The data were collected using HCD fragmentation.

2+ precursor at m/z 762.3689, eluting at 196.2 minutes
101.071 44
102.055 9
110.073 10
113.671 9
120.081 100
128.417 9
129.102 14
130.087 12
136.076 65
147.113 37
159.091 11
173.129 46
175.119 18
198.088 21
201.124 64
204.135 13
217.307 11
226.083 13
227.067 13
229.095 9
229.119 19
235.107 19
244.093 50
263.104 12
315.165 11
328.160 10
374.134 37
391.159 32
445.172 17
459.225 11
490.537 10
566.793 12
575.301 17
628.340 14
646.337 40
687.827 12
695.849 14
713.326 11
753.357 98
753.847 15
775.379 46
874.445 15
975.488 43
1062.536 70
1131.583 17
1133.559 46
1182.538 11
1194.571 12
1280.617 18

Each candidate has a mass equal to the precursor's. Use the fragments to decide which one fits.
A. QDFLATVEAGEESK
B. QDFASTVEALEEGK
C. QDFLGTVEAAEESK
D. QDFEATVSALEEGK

QDFASTVEALEEGK, candidate B. b and y ions matched in the spectrum: 6 for A, 12 for B, 5 for C and 8 for D.

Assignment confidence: secure
Fragment ions:
120.081 → imm F
753.357 → p-H2O²⁺
1062.536 → y10
201.124 → internal TV
244.093 → b2
1133.559 → y11
173.129 → internal TV-CO
775.379 → y7
101.071 → a1
975.488 → y9
646.337 → y6
374.134 → b3-NH3
147.113 → y1
391.159 → b3
229.119 → internal VE
1280.617 → y12
445.172 → b4-NH3
575.301 → y5
874.445 → y8
753.847 → p-NH3²⁺
129.102 → y1-H2O
628.340 → y6-H2O
226.083 → b2-H2O
227.067 → b2-NH3
204.135 → y2
130.087 → y1-NH3
315.165 → y3-H2O
102.055 → imm E